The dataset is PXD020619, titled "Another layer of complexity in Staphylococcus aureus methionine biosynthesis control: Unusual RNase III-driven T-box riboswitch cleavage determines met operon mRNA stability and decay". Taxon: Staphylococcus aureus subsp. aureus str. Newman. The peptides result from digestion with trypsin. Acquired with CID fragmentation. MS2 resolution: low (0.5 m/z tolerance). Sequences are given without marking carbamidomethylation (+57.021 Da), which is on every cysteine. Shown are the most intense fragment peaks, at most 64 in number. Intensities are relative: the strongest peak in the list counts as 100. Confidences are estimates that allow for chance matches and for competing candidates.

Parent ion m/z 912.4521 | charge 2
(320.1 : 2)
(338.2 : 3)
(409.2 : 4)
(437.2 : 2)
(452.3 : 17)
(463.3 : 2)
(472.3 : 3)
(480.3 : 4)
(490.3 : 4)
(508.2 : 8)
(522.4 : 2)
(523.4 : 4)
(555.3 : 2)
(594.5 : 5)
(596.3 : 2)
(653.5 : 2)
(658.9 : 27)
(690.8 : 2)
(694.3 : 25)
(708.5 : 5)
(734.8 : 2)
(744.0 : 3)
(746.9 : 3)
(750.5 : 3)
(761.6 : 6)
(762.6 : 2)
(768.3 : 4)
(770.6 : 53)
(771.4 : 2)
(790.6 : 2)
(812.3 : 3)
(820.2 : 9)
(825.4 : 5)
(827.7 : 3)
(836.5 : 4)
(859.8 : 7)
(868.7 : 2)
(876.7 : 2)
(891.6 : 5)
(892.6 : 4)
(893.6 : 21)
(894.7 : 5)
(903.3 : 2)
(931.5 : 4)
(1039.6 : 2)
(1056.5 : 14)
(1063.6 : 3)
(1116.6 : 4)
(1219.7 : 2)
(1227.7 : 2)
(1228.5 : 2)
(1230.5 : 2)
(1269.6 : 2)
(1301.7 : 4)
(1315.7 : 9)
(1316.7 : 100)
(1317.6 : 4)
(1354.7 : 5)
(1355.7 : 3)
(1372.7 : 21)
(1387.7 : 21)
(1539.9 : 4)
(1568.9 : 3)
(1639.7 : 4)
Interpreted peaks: b3-H2O (320.1) | b3 (338.2) | a4 (409.2) | b4 (437.2) | y4 (452.3) | a5 (480.3) | b5-H2O (490.3) | b5 (508.2) | y5 (523.4) | y6 (594.5) | y12^2+ (658.9) | y13^2+ (694.3) | y7 (708.5) | y14^2+ (744.0) | b7-H2O (750.5) | b7 (768.3) | y15^2+ (825.4) | y8 (836.5) | y9 (893.6) | y9 isotope (894.7) | b8 (931.5) | y10-NH3 (1039.6) | y10 (1056.5) | b10 (1116.6) | y11 (1219.7) | b12 (1301.7) | y12 (1316.7) | y12 isotope (1317.6) | b13-H2O (1354.7) | b13 (1372.7) | y13 (1387.7) | b15 (1568.9) | b16 (1639.7)
Top hit: SSYVAPYYGQNAAPVAR[+10.0083], probability 99%
Formula: C76[13C]6H120N18[15N]4O25; Precursor mass error: +1.0 ppm; Matched intensity: 70%; Bonds covered: 14 of 16; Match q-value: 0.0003; Protein match: Uncharacterized lipoprotein SAV2368 (SAV2368, Q99RQ9); Location: 101-117; Stretches of unproven order: P14-V15